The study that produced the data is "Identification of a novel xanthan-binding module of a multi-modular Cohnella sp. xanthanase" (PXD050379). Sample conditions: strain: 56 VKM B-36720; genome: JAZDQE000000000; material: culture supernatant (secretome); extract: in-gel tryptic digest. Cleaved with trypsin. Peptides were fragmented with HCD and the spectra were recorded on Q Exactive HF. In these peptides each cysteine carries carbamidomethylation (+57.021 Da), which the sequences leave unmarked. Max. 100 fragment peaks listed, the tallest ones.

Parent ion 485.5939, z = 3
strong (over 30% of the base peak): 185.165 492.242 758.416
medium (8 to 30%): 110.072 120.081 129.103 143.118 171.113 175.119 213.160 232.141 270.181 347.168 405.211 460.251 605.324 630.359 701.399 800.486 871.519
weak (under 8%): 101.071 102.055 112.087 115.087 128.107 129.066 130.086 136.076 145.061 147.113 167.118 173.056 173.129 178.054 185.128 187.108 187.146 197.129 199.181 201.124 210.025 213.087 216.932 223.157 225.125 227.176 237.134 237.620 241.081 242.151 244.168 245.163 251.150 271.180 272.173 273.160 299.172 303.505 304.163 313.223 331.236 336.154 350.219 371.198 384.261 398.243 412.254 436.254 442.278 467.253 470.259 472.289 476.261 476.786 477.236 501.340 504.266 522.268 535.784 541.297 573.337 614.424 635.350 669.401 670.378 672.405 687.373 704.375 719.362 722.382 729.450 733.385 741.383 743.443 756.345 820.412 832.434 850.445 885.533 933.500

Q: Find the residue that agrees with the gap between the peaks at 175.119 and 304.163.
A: The difference is 129.044, which corresponds to glutamate (E), residue mass 129.043.

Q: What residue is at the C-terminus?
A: Residue: arginine (R).

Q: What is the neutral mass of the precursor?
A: 1453.760 Da; that is (m/z − 1.00728) times 3.

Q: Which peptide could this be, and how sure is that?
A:
  DGLVHISQLSTER	99%

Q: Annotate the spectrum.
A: 101.07 imm(Q), 102.06 imm(E), 110.07 imm(H), 112.09 imm(R-NH3), 145.06 a2+, 173.06 b2+, 175.12 y1+, 237.62 y4-H2O++, 270.18 internal GLV, 304.16 y2+, 350.22 internal LVH, 405.21 y3+, 467.25 y8++, 492.24 y4+, 522.27 b5+, 535.78 y9++, 605.32 y5+, 635.35 b6+, 670.38 y12++, 704.38 b7-H2O+, 722.38 b7+, 733.39 y6+, 820.41 y7+, 832.43 b8-H2O+, 850.45 b8+, 933.50 y8+